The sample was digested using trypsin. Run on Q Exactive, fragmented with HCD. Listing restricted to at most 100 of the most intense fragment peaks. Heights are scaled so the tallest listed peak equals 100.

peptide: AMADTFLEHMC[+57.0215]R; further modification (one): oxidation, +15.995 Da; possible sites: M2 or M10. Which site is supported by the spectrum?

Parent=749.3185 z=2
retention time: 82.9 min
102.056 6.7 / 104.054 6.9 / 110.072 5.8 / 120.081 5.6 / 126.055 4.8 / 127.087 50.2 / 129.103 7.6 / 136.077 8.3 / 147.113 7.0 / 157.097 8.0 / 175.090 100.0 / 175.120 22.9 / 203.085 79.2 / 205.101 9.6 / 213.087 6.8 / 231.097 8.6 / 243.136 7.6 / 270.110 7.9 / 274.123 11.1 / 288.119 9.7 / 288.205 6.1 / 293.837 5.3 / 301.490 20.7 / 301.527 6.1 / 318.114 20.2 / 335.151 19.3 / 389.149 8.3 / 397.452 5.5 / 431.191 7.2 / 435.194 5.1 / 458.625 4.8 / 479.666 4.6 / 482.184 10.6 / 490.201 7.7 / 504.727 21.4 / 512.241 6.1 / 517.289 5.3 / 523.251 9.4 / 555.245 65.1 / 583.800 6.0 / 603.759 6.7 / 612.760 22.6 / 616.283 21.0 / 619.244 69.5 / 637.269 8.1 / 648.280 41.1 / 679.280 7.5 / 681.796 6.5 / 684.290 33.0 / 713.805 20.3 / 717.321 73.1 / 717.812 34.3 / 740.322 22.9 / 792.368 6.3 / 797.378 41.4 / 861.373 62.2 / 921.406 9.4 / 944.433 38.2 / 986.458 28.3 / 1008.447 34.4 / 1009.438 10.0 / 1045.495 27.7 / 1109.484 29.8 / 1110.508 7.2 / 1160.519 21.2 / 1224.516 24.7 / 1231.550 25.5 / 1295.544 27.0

ion(s): b2 at 203.085, y8++ at 555.245 and y4 at 619.244 | fits: M10 | does not fit: M2. It sits on M10: AMADTFLEHM[+15.9949]C[+57.0215]R.

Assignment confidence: 99%
Fragment ions: immonium E 102.056, immonium M 104.054, immonium H 110.072, immonium F 120.081, a2 175.090, y1 175.120, b2 203.085, int. LE 243.136, int. ADT-H2O 270.110, b3 274.123, int. ADT 288.119, int. MAD 318.114, y2 335.151, b4 389.149, y6++ 431.191, y3 482.184, b5 490.201, y7++ 504.727, y8-CH4SO++ 523.251, y8++ 555.245, y9-H2O++ 603.759, y9++ 612.760, y10-CH4SO++ 616.283, y4 619.244, b6 637.269, y10++ 648.280, y5-CH4SO 684.290, y11++ 713.805, precursor-CH4SO++ 717.321, precursor-H2O++ 740.322, y6-CH4SO 797.378, y6 861.373, y7 1008.447, y8-CH4SO 1045.495, y8 1109.484, y9-CH4SO 1160.519, y9 1224.516, y10-CH4SO 1231.550, y10 1295.544